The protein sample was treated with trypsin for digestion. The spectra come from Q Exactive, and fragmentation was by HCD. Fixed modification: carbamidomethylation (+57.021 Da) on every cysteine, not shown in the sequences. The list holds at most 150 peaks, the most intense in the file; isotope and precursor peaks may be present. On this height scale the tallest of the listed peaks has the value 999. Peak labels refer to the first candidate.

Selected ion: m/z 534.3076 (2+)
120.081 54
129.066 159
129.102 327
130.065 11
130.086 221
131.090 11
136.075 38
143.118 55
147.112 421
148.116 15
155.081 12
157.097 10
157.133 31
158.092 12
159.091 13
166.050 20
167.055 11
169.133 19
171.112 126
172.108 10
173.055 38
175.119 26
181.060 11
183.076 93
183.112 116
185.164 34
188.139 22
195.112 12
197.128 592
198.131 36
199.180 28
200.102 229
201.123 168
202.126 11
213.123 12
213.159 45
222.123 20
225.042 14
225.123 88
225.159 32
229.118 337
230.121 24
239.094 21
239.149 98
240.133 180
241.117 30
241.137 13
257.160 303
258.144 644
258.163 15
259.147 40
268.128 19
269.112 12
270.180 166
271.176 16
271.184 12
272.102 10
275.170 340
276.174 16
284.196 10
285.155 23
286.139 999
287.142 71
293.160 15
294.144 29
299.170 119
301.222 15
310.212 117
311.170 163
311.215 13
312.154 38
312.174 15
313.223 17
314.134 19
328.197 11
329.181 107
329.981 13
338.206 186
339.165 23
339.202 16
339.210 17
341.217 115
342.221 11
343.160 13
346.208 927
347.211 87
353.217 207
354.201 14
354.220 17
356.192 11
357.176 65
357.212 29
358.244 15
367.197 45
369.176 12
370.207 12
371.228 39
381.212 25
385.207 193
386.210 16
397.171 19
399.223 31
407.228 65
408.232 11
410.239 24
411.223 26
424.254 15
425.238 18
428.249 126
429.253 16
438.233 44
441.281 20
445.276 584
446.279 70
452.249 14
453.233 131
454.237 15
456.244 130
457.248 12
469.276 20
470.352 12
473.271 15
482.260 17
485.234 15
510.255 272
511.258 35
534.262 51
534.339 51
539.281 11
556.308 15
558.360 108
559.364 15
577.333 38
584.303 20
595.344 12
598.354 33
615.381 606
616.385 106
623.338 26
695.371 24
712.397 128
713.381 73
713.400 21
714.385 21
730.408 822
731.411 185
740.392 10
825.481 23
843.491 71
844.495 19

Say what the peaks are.
147.112 = y1; 275.170 = y2; 346.208 = y3; 445.276 = y4; 558.360 = y5; 615.381 = y6; 730.408 = y7; 843.491 = y8; 225.123 = b2; 338.206 = b3; 453.233 = b4; 510.255 = b5; 623.338 = b6; 129.102 = y1-H2O; 130.086 = y1-NH3; 257.160 = y2-H2O; 258.144 = y2-NH3; 328.197 = y3-H2O; 329.181 = y3-NH3; 428.249 = y4-NH3; 598.354 = y6-NH3; 712.397 = y7-H2O; 713.381 = y7-NH3; 825.481 = y8-H2O; 197.128 = a2; 310.212 = a3; 425.238 = a4; 482.260 = a5; 595.344 = a6; 143.118 = internal GL-CO; 171.112 = internal GL; 172.108 = internal AQ-CO; 173.055 = internal DG; 185.164 = internal LV-CO; 200.102 = internal AQ; 201.123 = internal ID-CO; 213.159 = internal LV; 229.118 = internal ID; 270.180 = internal GLV; 284.196 = internal LVA; 286.139 = internal IDG; 299.170 = internal VAQ; 341.217 = internal GLVA; 385.207 = internal DGLV; 399.223 = internal IIDG; 131.090 = y1-NH3 isotope; 148.116 = y1 isotope; 198.131 = a2 isotope; 202.126 = internal ID-CO isotope; 230.121 = internal ID isotope; 258.163 = y2-H2O isotope; 259.147 = y2-NH3 isotope; 271.184 = internal GLV isotope; 276.174 = y2 isotope; 287.142 = internal IDG isotope; 311.215 = a3 isotope; 339.210 = b3 isotope; 342.221 = internal GLVA isotope; 347.211 = y3 isotope; 386.210 = internal DGLV isotope; 429.253 = y4-NH3 isotope; 446.279 = y4 isotope; 454.237 = b4 isotope; 511.258 = b5 isotope; 559.364 = y5 isotope; 616.385 = y6 isotope; 713.400 = y7-H2O isotope; 714.385 = y7-NH3 isotope; 731.411 = y7 isotope; 844.495 = y8 isotope

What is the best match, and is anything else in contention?
[Gln->pyro-Glu]-QIIDGLVAQK
Estimated confidence: 99%

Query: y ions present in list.
y1, y2, y3, y4, y5, y6, y7 and y8.

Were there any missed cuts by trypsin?
No missed sites.

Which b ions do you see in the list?
b2, b3, b4, b5 and b6.